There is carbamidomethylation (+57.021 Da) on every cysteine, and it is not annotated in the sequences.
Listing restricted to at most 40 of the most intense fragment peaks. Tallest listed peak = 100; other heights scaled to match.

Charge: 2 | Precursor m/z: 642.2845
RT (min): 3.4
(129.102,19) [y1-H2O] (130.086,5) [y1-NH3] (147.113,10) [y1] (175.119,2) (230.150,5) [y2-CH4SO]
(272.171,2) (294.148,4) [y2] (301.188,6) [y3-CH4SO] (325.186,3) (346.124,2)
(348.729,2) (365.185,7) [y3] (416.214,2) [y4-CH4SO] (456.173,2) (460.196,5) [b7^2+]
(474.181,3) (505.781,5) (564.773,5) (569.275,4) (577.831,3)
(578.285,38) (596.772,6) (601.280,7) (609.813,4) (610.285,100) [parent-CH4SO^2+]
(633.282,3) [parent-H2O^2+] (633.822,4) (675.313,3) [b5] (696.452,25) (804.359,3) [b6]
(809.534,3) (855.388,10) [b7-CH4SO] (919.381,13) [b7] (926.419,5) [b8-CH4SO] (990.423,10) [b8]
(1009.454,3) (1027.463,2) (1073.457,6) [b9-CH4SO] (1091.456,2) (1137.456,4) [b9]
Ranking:
  M[+15.9949]RELEEDAM[+15.9949]K: very strong
PTMs: oxidation on M1 and oxidation on M9
Elemental formula: C50H86N14O21S2
Calculated monoisotopic mass: 1282.5533 Da
Matched intensity: 63%
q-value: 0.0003
Protein: Protein scribble-like (Scrib, A0A2B4SX87)
Position in protein: 1363-1372
Protein's organism: Stylophora pistillata

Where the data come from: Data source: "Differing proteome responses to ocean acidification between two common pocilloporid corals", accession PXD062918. Sample: Stylophora pistillata. Sample conditions: material: whole body tissue; treatment: seawater pCO2 ~940 ppm; time: 62 days; medium: seawater at 28 C; method: Q Exactive HF, label-free. Protein digestion was performed with trypsin. MS/MS fragmentation: HCD.